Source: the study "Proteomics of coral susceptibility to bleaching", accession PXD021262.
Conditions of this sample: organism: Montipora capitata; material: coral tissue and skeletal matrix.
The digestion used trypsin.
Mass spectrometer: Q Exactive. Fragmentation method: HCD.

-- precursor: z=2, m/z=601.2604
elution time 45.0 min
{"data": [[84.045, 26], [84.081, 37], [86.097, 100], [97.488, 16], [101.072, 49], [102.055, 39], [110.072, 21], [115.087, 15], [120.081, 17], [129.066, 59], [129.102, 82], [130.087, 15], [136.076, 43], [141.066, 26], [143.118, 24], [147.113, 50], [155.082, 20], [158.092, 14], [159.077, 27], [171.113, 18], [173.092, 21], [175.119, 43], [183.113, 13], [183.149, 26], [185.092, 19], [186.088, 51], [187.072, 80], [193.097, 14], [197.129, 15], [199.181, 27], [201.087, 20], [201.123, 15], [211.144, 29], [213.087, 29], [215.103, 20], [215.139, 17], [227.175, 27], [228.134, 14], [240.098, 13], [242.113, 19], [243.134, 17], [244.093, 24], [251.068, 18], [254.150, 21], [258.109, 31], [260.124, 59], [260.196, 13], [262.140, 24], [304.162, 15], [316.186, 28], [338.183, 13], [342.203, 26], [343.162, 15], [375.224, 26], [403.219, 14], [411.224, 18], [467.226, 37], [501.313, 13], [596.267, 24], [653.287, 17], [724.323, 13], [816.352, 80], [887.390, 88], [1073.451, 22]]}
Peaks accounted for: 338.183 [y2]; 467.226 [y3]; 596.267 [y4]; 816.352 [y6]; 887.390 [y7]; 1073.451 [y9]; 129.066 [b2]; 186.088 [b3]; 101.072 [a2]; 158.092 [a3]; 240.098 [AGE-H2O internal]; 258.109 [AGE internal]; 84.045 [imm(E-H2O)]; 102.055 [imm(E)]; 136.076 [imm(Y)]
Peptide candidates: {"GAGEAGYEERY": "very strong, 99%"}
Mods: none
Elemental formula: C51H72N14O20
Error: +1.3 ppm
Measured neutral mass: 1200.506 Da
Cleavage: one end was not made by the enzyme
Order not shown by the fragments: G1-A2, G6-Y7, R10-Y11